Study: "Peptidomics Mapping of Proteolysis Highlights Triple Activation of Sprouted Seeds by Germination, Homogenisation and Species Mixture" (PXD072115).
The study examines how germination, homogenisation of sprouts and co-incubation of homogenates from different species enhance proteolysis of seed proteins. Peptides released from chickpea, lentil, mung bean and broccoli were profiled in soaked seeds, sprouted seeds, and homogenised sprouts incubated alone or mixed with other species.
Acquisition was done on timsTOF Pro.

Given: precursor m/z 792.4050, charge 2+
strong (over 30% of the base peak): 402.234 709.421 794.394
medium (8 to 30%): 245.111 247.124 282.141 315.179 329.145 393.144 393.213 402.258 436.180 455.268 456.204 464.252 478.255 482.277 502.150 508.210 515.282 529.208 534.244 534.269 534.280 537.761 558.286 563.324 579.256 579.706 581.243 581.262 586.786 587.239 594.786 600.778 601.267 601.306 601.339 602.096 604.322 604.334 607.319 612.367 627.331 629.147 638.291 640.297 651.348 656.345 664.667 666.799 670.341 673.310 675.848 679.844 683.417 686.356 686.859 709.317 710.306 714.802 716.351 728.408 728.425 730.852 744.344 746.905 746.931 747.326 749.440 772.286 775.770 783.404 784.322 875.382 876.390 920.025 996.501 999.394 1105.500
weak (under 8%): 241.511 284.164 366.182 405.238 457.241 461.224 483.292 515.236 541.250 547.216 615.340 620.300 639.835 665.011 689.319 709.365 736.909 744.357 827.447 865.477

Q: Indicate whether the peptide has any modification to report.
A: No.

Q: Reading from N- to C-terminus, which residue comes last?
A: K = lysine.

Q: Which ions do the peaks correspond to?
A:
y4 402.234
y6 +PL 612.367
y7 +P 709.421
b4 457.241
b5 +T 558.286
b6 +D 673.310
b7 +A 744.357
b8 +M 875.382
y13-NH3^2 670.341
a7 716.351
p-H2O^2 783.404

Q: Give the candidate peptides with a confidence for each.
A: QVTQTDAMPPLPSAK (99%)